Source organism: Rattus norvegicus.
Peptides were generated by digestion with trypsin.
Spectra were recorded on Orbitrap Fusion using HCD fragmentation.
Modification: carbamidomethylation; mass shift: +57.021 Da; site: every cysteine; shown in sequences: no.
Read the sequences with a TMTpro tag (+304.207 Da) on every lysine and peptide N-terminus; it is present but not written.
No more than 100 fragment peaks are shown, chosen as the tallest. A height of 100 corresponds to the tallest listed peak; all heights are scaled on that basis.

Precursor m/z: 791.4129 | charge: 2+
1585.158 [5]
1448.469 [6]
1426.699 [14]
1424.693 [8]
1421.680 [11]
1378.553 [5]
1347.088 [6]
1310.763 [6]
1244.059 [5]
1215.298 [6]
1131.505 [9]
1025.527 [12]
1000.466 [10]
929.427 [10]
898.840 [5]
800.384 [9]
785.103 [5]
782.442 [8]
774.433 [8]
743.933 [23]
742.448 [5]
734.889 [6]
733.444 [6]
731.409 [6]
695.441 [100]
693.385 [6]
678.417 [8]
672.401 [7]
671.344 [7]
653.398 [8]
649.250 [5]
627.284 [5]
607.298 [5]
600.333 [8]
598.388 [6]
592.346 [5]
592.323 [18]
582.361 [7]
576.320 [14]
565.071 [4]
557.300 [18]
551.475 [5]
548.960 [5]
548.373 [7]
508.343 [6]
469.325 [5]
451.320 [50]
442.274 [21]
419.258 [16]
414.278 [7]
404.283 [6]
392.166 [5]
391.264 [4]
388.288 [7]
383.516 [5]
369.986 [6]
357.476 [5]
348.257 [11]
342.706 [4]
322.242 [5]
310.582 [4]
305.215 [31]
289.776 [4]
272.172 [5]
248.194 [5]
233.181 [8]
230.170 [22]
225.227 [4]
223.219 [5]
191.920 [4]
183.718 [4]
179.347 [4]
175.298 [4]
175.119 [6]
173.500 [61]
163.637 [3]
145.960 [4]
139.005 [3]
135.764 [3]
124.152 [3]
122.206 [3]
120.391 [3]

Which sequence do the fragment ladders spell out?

Precursor (2+) at m/z 791.4129: neutral mass 1580.811 Da.

The y ladder begins at 19.018 (water plus a proton) and is read from the C-terminus:
y1 451.320: +432.302 = K(+304.21)
y2 582.361: +131.041 = M
y3 653.398: +71.037 = A
y4 782.442: +129.044 = E
y6 1025.527: +243.085 = a gap that may be D + Q, or E + N, or G + W (this step gives no order)
Remaining mass between the last y ion and MH+: 556.29 = a gap that may be D + H, after taking off the terminal +304.21 (this step gives no order)

The b series goes from the N-terminus, and its starting value is a proton (1.007):
b1 442.274: +441.267 = H with the terminal +304.21
b2 557.300: +115.026 = D
b3 671.344: +114.044 = N
b4 800.384: +129.040 = E
b5 929.427: +129.043 = E
b6 1000.466: +71.039 = A
b7 1131.505: +131.039 = M
Step from the final b ion to the whole peptide (MH+ - H2O): 432.30 = K(+304.21)

Answer: the peptide is HDNEEAMK, with calculated mass 1580.811 Da.

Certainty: high, 99%
Peak annotations: 451.320 = y1 | 582.361 = y2 | 653.398 = y3 | 782.442 = y4 | 1025.527 = y6 | 442.274 = b1 | 557.300 = b2 | 671.344 = b3 | 800.384 = b4 | 929.427 = b5 | 1000.466 = b6 | 1131.505 = b7 | 414.278 = a1 | 305.215 = whole tag